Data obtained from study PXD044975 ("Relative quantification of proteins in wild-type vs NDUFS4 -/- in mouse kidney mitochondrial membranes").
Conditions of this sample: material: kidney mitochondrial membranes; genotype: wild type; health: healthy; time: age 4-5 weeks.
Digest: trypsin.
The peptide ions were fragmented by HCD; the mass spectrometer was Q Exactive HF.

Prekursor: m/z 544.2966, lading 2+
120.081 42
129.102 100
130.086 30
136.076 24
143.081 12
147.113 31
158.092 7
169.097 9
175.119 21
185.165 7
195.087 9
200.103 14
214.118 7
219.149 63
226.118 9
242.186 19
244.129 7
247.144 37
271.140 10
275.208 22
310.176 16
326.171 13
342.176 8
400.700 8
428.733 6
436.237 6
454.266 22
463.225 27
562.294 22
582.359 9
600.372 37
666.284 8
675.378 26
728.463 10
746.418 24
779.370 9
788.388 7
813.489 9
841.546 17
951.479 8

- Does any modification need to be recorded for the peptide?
  No.

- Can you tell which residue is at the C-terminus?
  R = arginine.

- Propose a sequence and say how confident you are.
  AAAQALVSSGGR
Est. probability: 99%

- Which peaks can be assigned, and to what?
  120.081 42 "?"
129.102 100 "?"
130.086 30 "?"
136.076 24 "?"
143.081 12 "b2"
147.113 31 "?"
158.092 7 "y1-NH3"
169.097 9 "?"
175.119 21 "y1"
185.165 7 "?"
195.087 9 "?"
200.103 14 "?"
214.118 7 "b3"
219.149 63 "?"
226.118 9 "?"
242.186 19 "?"
244.129 7 "?"
247.144 37 "?"
271.140 10 "int. AAQ"
275.208 22 "?"
310.176 16 "?"
326.171 13 "?"
342.176 8 "b4"
400.700 8 "?"
428.733 6 "y9-H2O++"
436.237 6 "?"
454.266 22 "?"
463.225 27 "y5"
562.294 22 "y6"
582.359 9 "?"
600.372 37 "?"
666.284 8 "?"
675.378 26 "y7"
728.463 10 "?"
746.418 24 "y8"
779.370 9 "?"
788.388 7 "?"
813.489 9 "?"
841.546 17 "?"
951.479 8 "?"